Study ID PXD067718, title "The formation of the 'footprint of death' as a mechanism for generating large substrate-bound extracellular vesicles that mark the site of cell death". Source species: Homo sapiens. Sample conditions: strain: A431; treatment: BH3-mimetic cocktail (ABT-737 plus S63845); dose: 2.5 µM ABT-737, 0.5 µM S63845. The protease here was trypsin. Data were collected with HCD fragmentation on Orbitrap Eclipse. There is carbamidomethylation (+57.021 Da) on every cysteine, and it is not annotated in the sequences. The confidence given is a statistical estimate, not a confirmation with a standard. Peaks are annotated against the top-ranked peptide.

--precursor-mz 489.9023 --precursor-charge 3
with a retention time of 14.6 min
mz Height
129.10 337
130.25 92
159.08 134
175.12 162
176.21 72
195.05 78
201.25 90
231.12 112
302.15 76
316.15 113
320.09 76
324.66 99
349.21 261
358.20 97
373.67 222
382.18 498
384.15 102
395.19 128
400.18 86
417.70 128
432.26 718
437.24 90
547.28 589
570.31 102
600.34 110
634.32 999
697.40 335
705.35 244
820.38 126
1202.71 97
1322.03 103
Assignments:
175.12,y1+ +R
432.26,y4+ +GTV
547.28,y5+ +D
634.32,y6+ +S
705.35,y7+ +A
820.38,y8+ +D
324.66,b6++
382.18,b7++ +D
417.70,b8++ +A
316.15,b6-NH3++
373.67,b7-NH3++
159.08,internal AS
384.15,internal GPND
Interpretation: KHNGPNDASDGTVR, 0.90
Modifications: none
Monoisotopic mass: 1466.6862 Da
Precursor mass error: -0.8 ppm
Intensity explained: 64%
Bonds covered: 6 of 13
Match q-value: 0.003
Organism: Homo sapiens
Termini: one end was not made by the enzyme
Order not shown by the fragments: K1-N6, G11-V13